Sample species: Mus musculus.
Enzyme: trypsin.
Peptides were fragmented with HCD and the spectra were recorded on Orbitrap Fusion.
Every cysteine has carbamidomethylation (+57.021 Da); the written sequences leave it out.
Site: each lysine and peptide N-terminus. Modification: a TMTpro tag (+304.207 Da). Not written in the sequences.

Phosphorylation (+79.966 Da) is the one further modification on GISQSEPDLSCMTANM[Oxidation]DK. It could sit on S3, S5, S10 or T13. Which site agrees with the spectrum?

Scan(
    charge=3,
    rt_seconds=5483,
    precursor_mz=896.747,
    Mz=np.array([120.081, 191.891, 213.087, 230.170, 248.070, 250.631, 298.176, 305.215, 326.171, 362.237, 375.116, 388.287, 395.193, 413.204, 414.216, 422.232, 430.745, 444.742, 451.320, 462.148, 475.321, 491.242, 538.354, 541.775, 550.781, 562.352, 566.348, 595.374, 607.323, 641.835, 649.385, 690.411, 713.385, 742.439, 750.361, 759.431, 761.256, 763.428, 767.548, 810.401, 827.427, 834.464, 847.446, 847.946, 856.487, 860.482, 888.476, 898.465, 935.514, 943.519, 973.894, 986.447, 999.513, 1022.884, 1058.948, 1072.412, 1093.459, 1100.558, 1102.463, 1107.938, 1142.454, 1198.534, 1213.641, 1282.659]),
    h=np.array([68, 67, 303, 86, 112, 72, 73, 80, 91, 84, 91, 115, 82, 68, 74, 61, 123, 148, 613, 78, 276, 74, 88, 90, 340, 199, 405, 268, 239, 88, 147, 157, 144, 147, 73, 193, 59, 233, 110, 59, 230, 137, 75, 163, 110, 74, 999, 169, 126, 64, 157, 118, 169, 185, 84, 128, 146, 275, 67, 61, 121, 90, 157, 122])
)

The modification lies on S5, hence GISQS[Phospho]EPDLSCMTANM[Oxidation]DK. Localization to S5 is in line with b3 at 562.352 and b4 at 690.411; localization to S3 is not. The ions b6 at 986.447 and b8 at 1198.534 fit S5 and not S10. Localization to S5 is in line with b6 at 986.447, y6 at 999.513 and b8 at 1198.534; localization to T13 is not.

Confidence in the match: almost certain
What each peak is:
- 213.087: internal-PD
- 248.070: internal-SC
- 305.215: intact tag
- 326.171: internal-PDL
- 362.237: b1
- 413.204: internal-PDLS
- 414.216: y4^2+
- 451.320: y1
- 475.321: b2
- 562.352: b3
- 566.348: y2
- 649.385: y3-CH4SO
- 690.411: b4
- 713.385: y3
- 759.431: b5-H3PO4
- 763.428: y4-CH4SO
- 810.401: y4-NH3
- 827.427: y4
- 834.464: y5-CH4SO
- 888.476: b6-H3PO4
- 898.465: y5
- 935.514: y6-CH4SO
- 986.447: b6
- 999.513: y6
- 1100.558: b8-H3PO4
- 1198.534: b8
- 1213.641: b9-H3PO4